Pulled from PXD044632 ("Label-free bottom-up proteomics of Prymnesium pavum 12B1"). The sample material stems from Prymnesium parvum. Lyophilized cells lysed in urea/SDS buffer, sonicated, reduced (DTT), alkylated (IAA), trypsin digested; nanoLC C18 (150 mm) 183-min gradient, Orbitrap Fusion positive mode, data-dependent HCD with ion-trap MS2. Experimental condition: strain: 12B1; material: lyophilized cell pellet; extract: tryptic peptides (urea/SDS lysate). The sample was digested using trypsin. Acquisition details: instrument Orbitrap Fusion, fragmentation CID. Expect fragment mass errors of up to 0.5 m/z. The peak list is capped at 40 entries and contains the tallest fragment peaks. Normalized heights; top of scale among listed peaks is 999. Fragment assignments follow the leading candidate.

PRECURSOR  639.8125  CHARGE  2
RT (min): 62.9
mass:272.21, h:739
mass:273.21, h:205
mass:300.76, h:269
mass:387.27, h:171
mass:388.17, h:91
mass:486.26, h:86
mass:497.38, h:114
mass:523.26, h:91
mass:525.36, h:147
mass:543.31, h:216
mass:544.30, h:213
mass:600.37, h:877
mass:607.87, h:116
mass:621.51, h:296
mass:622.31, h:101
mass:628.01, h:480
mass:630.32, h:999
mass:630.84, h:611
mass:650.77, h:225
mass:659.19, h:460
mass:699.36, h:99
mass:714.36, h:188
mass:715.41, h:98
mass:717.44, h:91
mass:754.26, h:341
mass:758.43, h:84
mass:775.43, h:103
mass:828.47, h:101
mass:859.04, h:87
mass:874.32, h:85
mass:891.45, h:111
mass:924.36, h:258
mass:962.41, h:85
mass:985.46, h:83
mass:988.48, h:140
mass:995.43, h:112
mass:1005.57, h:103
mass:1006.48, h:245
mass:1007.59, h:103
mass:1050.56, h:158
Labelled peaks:
525.36	b6+
630.32	prec-H2O++
754.26	y6+
924.36	y8+
985.46	b10+
995.43	y9+
Possible identities:
1. LGLAGISEEDM[+15.9949]K, 90%
Modified residues: oxidation on M11
Formula: C53H91N13O21S
Calculated mass: 1277.6173 Da
Intensity explained: 21%
Cleavages seen: 4 of 11
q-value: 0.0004
Order taken from the database: L1-L3, G5-I6, S7-D10, M11-K12